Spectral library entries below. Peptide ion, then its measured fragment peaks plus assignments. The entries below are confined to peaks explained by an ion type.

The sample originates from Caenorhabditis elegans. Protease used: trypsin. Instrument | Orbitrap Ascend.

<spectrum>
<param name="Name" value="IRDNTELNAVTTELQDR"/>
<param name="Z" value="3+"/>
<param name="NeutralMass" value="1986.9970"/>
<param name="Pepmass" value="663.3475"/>
<peaks>
<Peak MZ="862.426" y="100" ion="y7"/>
<Peak MZ="175.119" y="57" ion="y1"/>
<Peak MZ="514.262" y="41" ion="b9^2"/>
<Peak MZ="1027.516" y="40" ion="b9"/>
<Peak MZ="761.379" y="33" ion="y6"/>
<Peak MZ="729.353" y="29" ion="b6"/>
<Peak MZ="961.496" y="22" ion="y8"/>
<Peak MZ="531.289" y="20" ion="y4"/>
<Peak MZ="956.479" y="19" ion="b8"/>
<Peak MZ="842.434" y="17" ion="b7"/>
<Peak MZ="660.331" y="16" ion="y5"/>
<Peak MZ="1126.583" y="14" ion="b10"/>
<Peak MZ="478.743" y="11" ion="b8^2"/>
<Peak MZ="228.134" y="11" ion="int(LN)"/>
<Peak MZ="1032.535" y="9" ion="y9"/>
<Peak MZ="158.092" y="8" ion="y1-NH3"/>
<Peak MZ="505.750" y="8" ion="b9-NH3^2"/>
<Peak MZ="999.521" y="8" ion="a9"/>
<Peak MZ="418.204" y="7" ion="y3"/>
</peaks>
</spectrum>
Certainty: 90%

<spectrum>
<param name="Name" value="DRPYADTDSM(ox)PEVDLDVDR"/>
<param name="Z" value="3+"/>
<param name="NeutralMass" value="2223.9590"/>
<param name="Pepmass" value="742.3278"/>
<peaks>
<Peak MZ="1057.516" y="100" ion="y9"/>
<Peak MZ="529.261" y="61" ion="y9^2"/>
<Peak MZ="1168.454" y="49" ion="b10"/>
<Peak MZ="721.327" y="39" ion="parent-CH4SO^3 13C"/>
<Peak MZ="732.351" y="34" ion="y6"/>
<Peak MZ="831.419" y="32" ion="y7"/>
<Peak MZ="934.388" y="28" ion="b8"/>
<Peak MZ="720.993" y="24" ion="parent-CH4SO^3"/>
<Peak MZ="1003.414" y="20" ion="b9-H2O"/>
<Peak MZ="175.119" y="20" ion="y1"/>
<Peak MZ="617.324" y="20" ion="y5"/>
<Peak MZ="1021.416" y="20" ion="b9"/>
<Peak MZ="575.725" y="16" ion="b10-H2O^2"/>
<Peak MZ="718.315" y="15" ion="b6"/>
<Peak MZ="960.460" y="14" ion="y8"/>
<Peak MZ="227.103" y="14" ion="int(PE)"/>
<Peak MZ="511.216" y="13" ion="b9^2"/>
<Peak MZ="603.290" y="12" ion="b5"/>
<Peak MZ="389.214" y="11" ion="y3"/>
<Peak MZ="272.136" y="9" ion="b2"/>
<Peak MZ="1104.456" y="8" ion="b10-CH4SO"/>
<Peak MZ="602.780" y="8" ion="y10^2"/>
<Peak MZ="199.108" y="8" ion="int(PE-CO)"/>
<Peak MZ="584.730" y="7" ion="b10^2"/>
<Peak MZ="520.257" y="7" ion="y9-H2O^2"/>
<Peak MZ="136.076" y="7" ion="imm Y"/>
<Peak MZ="819.360" y="7" ion="b7"/>
<Peak MZ="504.239" y="7" ion="y4"/>
<Peak MZ="502.210" y="7" ion="b9-H2O^2"/>
</peaks>
</spectrum>
Certainty: 99%